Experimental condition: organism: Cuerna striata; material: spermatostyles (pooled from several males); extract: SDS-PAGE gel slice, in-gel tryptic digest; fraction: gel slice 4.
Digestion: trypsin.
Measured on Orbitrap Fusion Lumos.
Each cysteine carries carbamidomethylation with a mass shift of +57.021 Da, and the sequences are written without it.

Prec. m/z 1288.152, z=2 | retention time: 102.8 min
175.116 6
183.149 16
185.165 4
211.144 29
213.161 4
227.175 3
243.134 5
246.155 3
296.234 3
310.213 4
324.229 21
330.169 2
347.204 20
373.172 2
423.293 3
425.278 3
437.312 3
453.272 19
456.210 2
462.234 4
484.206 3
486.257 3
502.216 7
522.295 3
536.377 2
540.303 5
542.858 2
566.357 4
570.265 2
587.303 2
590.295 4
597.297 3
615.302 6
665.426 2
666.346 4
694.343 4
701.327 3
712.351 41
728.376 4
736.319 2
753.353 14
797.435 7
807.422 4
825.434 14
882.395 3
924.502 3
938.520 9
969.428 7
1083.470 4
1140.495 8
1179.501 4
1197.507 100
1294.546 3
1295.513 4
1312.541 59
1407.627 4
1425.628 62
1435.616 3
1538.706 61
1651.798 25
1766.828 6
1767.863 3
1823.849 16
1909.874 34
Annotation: y1 at 175.116, y2 at 246.155, y3 at 347.204, y4 at 462.234, y5 at 590.295, y6 at 753.353, y7 at 882.395, y8 at 969.428, y9 at 1083.470, y10 at 1140.495, y11 at 1197.507, y12 at 1312.541, y13 at 1425.628, y14 at 1538.706, y15 at 1651.798, y16 at 1766.828, y17 at 1823.849, b2 at 213.161, b3 at 310.213, b4 at 423.293, b5 at 536.377, b6 at 665.426, b9 at 924.502, y6-NH3 at 736.319, y11-H2O at 1179.501, y12-H2O at 1294.546, y12-NH3 at 1295.513, y13-H2O at 1407.627, a2 at 185.165, PL-CO internal at 183.149, PL internal at 211.144, LL internal at 227.175, LE internal at 243.134, PLL internal at 324.229, LES internal at 330.169, SGDI internal at 373.172, PLLE internal at 453.272, PLLES internal at 540.303
Top candidate: LVPLLESGDIIIDGGNSEYQDTAR [almost certain, 99%]
PTMs: none | Chemical formula: C111H179N29O41 | Calculated monoisotopic mass: 2574.2813 Da | Backbone bonds with an ion: 22 of 23 | Neutral mass: 2574.289 Da